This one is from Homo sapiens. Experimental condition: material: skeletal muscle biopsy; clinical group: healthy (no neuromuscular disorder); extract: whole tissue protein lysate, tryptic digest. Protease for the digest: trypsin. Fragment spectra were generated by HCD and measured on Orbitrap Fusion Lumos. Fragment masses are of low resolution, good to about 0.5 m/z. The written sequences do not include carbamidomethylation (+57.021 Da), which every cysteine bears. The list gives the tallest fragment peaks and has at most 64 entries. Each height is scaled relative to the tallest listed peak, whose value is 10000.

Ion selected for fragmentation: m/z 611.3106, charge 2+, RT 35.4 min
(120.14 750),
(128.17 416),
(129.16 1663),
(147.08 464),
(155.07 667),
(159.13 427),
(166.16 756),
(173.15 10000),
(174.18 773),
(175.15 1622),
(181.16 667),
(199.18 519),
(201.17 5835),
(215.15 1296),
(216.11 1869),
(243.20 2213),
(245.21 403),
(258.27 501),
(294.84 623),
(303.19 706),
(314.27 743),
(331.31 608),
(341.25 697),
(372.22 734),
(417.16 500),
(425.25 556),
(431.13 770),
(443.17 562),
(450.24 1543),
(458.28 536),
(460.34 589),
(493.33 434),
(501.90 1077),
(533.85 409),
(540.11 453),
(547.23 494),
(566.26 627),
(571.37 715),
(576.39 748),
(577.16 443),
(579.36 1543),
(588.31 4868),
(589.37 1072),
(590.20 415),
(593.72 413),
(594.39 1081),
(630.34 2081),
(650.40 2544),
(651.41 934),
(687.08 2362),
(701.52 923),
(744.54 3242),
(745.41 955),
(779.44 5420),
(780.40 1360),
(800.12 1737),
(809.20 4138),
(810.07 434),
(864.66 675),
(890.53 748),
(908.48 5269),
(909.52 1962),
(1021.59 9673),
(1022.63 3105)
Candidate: TVLEEAEFQR
ID confidence: almost certain, 99%
Modified residues: none
Elemental formula: C53H84N14O19
Calculated mass: 1220.6037 Da
Matched intensity: 54%
Cleavages seen: 8 of 9
From protein: Myomesin-2 (MYOM2, P54296)
Location: 1112-1121
Species: Homo sapiens
Order taken from the database: T1-V2
Peak identities: 175.15: y1+, 303.19: y2+, 450.24: y3+, 579.36: y4+, 650.40: y5+, 779.44: y6+, 908.48: y7+, 1021.59: y8+, 201.17: b2+, 314.27: b3+, 443.17: b4+, 890.53: y7-H2O+, 425.25: b4-H2O+, 173.15: a2+, 120.14: immonium F, 651.41: y5+ 13C, 780.40: y6+ 13C, 909.52: y7+ 13C, 1022.63: y8+ 13C